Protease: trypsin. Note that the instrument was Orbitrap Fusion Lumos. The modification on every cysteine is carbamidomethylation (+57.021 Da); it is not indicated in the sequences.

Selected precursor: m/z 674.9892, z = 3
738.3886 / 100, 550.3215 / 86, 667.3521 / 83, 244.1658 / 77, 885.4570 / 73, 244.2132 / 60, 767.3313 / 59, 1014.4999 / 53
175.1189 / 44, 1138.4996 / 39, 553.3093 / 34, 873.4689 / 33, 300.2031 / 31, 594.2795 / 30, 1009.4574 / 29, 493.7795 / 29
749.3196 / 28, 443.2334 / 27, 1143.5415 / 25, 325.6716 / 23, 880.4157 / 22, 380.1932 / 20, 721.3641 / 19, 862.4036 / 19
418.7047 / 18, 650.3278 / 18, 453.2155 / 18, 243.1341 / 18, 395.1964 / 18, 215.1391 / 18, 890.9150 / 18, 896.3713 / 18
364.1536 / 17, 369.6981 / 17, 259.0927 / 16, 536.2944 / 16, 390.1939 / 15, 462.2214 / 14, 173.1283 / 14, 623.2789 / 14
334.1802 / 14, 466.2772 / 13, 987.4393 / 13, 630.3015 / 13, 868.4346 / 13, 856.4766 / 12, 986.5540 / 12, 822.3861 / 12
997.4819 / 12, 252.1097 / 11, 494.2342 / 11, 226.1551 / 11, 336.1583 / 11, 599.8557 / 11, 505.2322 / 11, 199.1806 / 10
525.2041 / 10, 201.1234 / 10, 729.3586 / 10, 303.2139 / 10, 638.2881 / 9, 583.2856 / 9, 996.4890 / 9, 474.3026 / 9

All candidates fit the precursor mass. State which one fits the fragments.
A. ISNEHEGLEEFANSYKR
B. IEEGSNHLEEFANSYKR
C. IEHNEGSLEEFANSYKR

C fits best.

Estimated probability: 0.99
Peak labels:
173.1283 internal SL-CO
175.1189 y1+
201.1234 internal SL
215.1391 a2+
243.1341 b2+
252.1097 internal HN
259.0927 internal EE
303.2139 y2+
334.1802 y5++
369.6981 y6++
380.1932 b3+
443.2334 y7++
466.2772 y3+
494.2342 b4+
505.2322 b9++
553.3093 y4+
594.2795 y15+++
623.2789 b5+
650.3278 y5-NH3+
667.3521 y5+
721.3641 y6-NH3+
738.3886 y6+
749.3196 b7-H2O+
767.3313 b7+
822.3861 y14++
862.4036 b8-H2O+
868.4346 y7-NH3+
880.4157 b8+
885.4570 y7+
890.9150 y15++
996.4890 y8-H2O+
997.4819 y8-NH3+
1009.4574 b9+
1014.4999 y8+
1138.4996 b10+
1143.5415 y9+